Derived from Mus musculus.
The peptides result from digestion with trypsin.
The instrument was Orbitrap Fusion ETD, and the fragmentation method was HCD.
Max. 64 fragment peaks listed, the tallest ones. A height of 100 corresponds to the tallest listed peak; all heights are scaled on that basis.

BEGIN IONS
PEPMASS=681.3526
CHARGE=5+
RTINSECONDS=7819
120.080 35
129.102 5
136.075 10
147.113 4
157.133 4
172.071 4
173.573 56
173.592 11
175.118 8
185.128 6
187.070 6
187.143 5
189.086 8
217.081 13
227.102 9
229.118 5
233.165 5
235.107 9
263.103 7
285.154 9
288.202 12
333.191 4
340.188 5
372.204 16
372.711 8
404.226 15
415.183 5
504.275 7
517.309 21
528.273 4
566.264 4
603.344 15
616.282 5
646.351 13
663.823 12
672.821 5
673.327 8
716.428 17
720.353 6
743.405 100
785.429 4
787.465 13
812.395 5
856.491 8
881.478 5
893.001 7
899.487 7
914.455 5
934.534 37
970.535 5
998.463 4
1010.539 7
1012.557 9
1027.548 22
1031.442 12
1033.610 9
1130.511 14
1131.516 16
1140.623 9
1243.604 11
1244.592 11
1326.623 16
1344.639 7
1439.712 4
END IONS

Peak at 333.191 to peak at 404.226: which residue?
The residue matching the gap of 71.035 is alanine (A), residue mass 71.037.

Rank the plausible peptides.
1. SELNAYSHEVITILGEIDFMLGNLPELASAR - 99%

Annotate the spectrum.
743.405,y(7)
120.080,imm. F
1027.548,y(10)
517.309,y(5)
372.204,y(7) 2+
1131.516,b(10) M+1
1326.623,b(12)-H2O
404.226,y(4)
1130.511,b(10)
646.351,y(6)
217.081,b(2)
1031.442,b(9)
663.823,b(12)-H2O 2+
1243.604,b(11)
136.075,imm. Y
227.102,int(PE)
235.107,int(AY)
1140.623,y(11)
285.154,int(LGN)
189.086,a(2)
856.491,y(8)
673.327,b(12) 2+ M+1
175.118,y(1)
263.103,int(DF)
1344.639,b(12)
1010.539,y(10)-NH3
185.128,int(LA)
187.070,int(GE)
720.353,b(13)-H2O 2+
340.188,int(LPE)
672.821,b(12) 2+
970.535,y(9)
229.118,int(EV)
415.183,int(GEID)
172.071,int(GN)
1439.712,b(13)-H2O
333.191,y(3)
157.133,int(LA-CO)

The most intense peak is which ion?
m/z 743.405 is y(7): the last 7 residues (PELASAR), charge 1+.

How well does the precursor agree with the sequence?
The expected m/z is 681.3508, making the error +2.6 ppm.